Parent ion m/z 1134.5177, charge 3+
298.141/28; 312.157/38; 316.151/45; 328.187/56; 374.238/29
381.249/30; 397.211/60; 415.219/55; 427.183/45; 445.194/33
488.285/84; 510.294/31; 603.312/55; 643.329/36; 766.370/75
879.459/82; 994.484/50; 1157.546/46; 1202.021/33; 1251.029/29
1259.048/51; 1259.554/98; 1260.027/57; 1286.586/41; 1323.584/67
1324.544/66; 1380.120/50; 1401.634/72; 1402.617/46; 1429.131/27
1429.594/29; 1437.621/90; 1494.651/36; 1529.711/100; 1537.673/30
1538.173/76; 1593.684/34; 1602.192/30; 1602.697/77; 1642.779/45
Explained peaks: [(374.238, "y3"), (488.285, "y4"), (603.312, "y5"), (766.370, "y6"), (879.459, "y7"), (994.484, "y8"), (1157.546, "y9"), (1286.586, "y10"), (1401.634, "y11"), (1529.711, "y12"), (1642.779, "y13"), (1259.048, "y20++"), (1323.584, "y21++"), (1380.120, "y22++"), (1437.621, "y23++"), (1537.673, "y25++"), (1602.192, "y26++"), (328.187, "b3"), (415.219, "b4"), (643.329, "b6"), (1429.131, "y23-NH3++"), (1593.684, "y26-NH3++"), (397.211, "b4-H2O"), (510.294, "b5-H2O"), (298.141, "int. VES-H2O"), (316.151, "int. VES"), (445.194, "int. ESLD"), (1259.554, "y20++ isotope"), (1538.173, "y25++ isotope"), (1602.697, "y26++ isotope")]
Match: VVESLDLEDEEEENEIKDEYDLYDNNLK (0.99)
Mods: none | Chemical formula: C145H221N33O61 | Calculated monoisotopic mass: 3400.5206 Da | Precursor mass error: +3.1 ppm | Share of listed intensity explained: 80% | Peptide ends: one end was not made by the enzyme

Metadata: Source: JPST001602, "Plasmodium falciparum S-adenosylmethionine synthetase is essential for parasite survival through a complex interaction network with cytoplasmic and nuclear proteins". Sample details: organism: Plasmodium falciparum; strain: NF54; extract: streptavidin pull-down of biotinylated proteins; method: nanoLC-MS/MS Orbitrap Exploris 480 DDA positive mode. Digestion was done with trypsin. MS2 fragmentation method: HCD.